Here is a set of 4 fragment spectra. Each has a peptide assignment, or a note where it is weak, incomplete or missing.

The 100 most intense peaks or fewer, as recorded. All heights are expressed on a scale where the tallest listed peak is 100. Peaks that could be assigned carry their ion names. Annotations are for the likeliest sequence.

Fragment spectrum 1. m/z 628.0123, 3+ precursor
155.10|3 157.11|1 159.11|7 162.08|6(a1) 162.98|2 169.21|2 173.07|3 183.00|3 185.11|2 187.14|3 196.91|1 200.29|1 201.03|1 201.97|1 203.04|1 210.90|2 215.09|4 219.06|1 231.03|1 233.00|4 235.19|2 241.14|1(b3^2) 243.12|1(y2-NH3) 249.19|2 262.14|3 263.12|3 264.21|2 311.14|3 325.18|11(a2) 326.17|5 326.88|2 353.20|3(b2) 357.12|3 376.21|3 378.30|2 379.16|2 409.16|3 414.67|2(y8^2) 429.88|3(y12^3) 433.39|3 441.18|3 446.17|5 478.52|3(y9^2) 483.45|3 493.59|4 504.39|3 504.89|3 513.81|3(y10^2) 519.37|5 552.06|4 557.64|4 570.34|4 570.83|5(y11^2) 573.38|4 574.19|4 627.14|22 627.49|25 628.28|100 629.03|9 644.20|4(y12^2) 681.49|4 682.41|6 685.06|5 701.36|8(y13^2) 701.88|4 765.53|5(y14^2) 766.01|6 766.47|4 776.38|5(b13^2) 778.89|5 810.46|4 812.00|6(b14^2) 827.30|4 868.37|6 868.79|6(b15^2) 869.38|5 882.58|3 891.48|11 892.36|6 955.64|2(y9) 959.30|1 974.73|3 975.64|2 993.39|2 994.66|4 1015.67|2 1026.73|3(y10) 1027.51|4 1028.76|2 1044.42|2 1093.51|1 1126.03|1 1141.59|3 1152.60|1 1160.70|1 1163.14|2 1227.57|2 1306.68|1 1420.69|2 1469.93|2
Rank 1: (+26.02)-YYKDFLAQGVRPSALK, 80%
Neutral mass: 1881.015 Da

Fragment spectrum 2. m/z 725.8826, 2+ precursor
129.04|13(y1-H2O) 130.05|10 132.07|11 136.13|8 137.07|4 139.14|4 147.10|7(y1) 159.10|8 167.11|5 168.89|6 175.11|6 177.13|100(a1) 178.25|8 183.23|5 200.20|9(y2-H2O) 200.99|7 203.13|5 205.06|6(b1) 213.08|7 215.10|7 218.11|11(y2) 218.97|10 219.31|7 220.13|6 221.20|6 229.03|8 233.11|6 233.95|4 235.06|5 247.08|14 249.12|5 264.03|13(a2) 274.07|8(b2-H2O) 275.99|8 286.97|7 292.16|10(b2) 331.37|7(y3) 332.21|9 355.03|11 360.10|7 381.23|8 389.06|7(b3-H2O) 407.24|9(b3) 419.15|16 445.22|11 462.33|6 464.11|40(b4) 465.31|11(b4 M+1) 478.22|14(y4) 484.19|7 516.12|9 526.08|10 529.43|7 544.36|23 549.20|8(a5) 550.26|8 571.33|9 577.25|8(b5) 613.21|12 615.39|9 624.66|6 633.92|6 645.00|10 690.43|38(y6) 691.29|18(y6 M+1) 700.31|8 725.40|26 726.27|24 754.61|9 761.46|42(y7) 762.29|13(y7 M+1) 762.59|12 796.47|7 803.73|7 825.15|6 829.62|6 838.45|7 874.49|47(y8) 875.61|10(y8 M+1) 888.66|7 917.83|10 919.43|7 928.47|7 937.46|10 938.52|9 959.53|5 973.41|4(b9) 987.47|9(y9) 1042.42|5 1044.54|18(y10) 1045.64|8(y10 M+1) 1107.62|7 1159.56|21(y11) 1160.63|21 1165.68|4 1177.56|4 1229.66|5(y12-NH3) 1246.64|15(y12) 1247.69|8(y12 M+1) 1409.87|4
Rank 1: (+57.02)-FSDGLIAPDFLAK, 90%
Modifications: carbamidomethylation on the N-terminus
Molecular formula: C68H103N15O20
Share of listed intensity explained: 48%
Bond coverage: 11 of 12
Neutral mass: 1449.751 Da

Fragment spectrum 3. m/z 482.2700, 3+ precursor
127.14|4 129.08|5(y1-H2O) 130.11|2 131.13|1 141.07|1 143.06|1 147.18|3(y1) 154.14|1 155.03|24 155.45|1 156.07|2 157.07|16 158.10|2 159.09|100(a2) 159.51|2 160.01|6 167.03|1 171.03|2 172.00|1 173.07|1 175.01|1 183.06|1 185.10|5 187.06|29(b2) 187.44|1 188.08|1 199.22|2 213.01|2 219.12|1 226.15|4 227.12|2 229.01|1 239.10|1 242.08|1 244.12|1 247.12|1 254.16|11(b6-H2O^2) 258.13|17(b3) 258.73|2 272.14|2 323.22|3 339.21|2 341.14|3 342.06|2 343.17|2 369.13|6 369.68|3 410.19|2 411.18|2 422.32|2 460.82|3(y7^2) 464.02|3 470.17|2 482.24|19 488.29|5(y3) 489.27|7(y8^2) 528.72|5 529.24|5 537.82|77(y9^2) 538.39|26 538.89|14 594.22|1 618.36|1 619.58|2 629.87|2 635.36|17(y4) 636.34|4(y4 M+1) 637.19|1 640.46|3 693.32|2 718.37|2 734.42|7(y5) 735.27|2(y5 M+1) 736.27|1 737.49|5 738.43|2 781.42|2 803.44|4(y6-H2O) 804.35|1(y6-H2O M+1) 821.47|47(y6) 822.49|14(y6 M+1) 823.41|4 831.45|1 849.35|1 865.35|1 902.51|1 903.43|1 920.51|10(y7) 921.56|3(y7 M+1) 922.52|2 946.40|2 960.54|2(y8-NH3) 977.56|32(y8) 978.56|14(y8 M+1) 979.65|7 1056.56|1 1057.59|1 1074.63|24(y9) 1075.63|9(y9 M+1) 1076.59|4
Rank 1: SVALPGVSVFH(+57.02)FK, 70%
Neutral mass: 1443.788 Da

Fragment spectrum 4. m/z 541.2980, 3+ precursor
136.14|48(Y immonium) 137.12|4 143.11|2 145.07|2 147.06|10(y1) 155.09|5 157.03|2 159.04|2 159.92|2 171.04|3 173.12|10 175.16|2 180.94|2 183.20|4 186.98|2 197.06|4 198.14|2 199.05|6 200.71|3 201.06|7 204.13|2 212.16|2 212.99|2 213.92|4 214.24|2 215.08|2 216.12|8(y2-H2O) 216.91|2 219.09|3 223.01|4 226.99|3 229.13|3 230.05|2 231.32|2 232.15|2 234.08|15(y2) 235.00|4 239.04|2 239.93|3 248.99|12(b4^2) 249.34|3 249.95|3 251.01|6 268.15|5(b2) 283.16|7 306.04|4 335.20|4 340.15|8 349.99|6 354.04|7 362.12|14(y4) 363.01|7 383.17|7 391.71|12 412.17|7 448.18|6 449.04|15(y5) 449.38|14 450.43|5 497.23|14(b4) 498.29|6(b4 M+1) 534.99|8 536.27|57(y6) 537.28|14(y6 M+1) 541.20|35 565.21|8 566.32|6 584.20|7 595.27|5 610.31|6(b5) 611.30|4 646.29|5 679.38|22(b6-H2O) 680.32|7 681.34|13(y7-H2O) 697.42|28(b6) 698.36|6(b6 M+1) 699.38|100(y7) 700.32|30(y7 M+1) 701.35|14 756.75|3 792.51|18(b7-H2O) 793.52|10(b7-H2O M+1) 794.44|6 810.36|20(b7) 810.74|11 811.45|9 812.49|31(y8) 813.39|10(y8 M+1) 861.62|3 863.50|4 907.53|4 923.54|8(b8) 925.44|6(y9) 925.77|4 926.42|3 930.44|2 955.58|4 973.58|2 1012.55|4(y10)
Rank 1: (+26.02)-LKNDISLLYSSGASK, 85%
Modifications: an acetaldehyde adduct on the N-terminus
Share of listed intensity explained: 59%
Bond coverage: 11 of 14
Neutral mass: 1620.872 Da

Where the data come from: Material from Arabidopsis thaliana was analysed. Proteins were subjected to digestion with trypsin. The mass spectrometer used for acquisition was Orbitrap Fusion. The fragment scans are low resolution (about ±0.5 m/z).